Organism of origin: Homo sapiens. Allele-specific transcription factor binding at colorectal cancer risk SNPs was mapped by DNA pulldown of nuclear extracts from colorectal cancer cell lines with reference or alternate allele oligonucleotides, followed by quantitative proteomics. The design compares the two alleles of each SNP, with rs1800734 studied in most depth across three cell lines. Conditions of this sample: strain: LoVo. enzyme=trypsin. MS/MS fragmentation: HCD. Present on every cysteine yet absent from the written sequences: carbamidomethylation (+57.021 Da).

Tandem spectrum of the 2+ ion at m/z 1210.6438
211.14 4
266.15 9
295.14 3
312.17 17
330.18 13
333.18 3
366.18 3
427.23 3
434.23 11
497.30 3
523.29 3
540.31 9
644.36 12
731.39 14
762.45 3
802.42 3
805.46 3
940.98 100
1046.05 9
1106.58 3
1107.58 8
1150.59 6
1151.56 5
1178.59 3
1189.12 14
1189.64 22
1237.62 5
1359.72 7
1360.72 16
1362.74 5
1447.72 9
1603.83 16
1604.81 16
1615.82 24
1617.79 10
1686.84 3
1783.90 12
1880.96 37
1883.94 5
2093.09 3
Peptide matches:
- [+43.0058]-ASKPLPPAPAPDEYLVSPITGEK [98%]
PTMs: carbamylation on the N-terminus | Monoisotopic mass: 2419.2635 Da | Organism: Homo sapiens | Precursor neutral mass: 2419.273 Da
Fragment assignments:
* 211.14 = PL internal
* 266.15 = PPA internal
* 312.17 = b3-H2O
* 330.18 = b3
* 333.18 = y3
* 427.23 = b4
* 434.23 = y4
* 523.29 = b5-NH3
* 540.31 = b5
* 644.36 = y6
* 731.39 = y7
* 805.46 = b8
* 940.98 = y18++
* 1046.05 = y20++
* 1447.72 = y13
* 1615.82 = y15
* 1686.84 = y16
* 1783.90 = y17
* 1880.96 = y18